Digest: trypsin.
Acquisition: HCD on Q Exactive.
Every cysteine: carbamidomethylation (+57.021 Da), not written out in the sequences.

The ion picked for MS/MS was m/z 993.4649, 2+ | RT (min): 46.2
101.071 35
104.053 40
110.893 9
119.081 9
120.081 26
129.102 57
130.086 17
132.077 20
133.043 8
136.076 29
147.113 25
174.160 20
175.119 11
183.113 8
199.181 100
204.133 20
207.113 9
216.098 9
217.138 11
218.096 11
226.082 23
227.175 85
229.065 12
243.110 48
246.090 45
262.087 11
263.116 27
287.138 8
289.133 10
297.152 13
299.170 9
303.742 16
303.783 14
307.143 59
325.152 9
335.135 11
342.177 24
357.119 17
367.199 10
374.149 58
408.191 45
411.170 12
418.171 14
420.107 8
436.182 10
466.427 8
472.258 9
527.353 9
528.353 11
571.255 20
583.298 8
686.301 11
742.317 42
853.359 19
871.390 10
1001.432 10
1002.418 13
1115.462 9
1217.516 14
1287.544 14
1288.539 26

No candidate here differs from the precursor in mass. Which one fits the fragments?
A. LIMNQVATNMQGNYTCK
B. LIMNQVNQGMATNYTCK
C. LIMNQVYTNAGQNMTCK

The answer is A. b and y ions that find a matching peak: 9 for A, 7 for B and 6 for C.

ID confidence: very high, 99%
Ions assigned:
a2	199.18
b2	227.18
y2	307.14
internal MNQ	374.15
y1-H2O	129.10
internal NQ	243.11
internal MN	246.09
y3	408.19
y6	742.32
imm M	104.05
imm Q	101.07
imm Y	136.08
y1	147.11
internal NQV	342.18
y4	571.26
y1-NH3	130.09
y11	1287.54
internal TC	262.09
internal GNY	335.14
internal MN-CO	218.10
internal GNYT	436.18
y2-H2O	289.13
y9	1115.46
internal QVA	299.17
internal TN	216.10
b4	472.26
imm C(cam)	133.04